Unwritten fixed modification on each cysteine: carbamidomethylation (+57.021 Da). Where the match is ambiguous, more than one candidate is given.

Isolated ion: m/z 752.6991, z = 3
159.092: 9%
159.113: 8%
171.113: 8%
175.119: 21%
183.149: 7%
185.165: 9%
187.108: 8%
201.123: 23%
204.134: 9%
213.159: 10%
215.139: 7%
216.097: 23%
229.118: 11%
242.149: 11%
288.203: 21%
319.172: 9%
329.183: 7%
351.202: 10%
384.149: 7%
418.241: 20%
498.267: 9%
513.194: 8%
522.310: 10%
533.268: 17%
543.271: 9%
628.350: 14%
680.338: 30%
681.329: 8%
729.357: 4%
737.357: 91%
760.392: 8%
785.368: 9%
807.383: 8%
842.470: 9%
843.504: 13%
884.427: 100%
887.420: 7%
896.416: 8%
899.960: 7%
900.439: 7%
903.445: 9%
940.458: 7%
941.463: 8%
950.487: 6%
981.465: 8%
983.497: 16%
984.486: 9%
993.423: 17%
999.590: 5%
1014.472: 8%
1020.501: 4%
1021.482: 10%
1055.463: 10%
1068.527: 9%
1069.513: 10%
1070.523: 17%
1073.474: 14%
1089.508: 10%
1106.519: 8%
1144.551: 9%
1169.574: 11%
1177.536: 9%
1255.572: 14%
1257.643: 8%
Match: EGNTELKDGELSVFGFDVSGR
Conf.: 99%
PTMs: none | Molecular formula: C97H150N26O36 | Theoretical neutral mass: 2255.0706 Da | Mass error: +2.2 ppm | Explained intensity: 52% | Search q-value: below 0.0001 | Species: Nasonia vitripennis | Precursor neutral mass: 2255.075 Da | Residues whose order the peaks leave open: E1-D8, G9-E10, S19-G20
Annotation:
  175.12 y1
  319.17 y3
  418.24 y4
  533.27 y5
  680.34 y6
  737.36 y7
  884.43 y8
  983.50 y9
  1070.52 y10
  887.42 b8
  1073.47 b10
  384.15 b4-H2O
  513.19 b5-H2O
  1055.46 b10-H2O
  1255.57 b12-H2O
  159.11 int SV-CO
  187.11 int SV
  201.12 int LS
  216.10 int NT

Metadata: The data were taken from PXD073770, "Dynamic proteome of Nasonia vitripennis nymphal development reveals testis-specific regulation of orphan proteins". The sample was obtained from Nasonia vitripennis. enzyme=trypsin. Mass spectrometer: Q Exactive HF.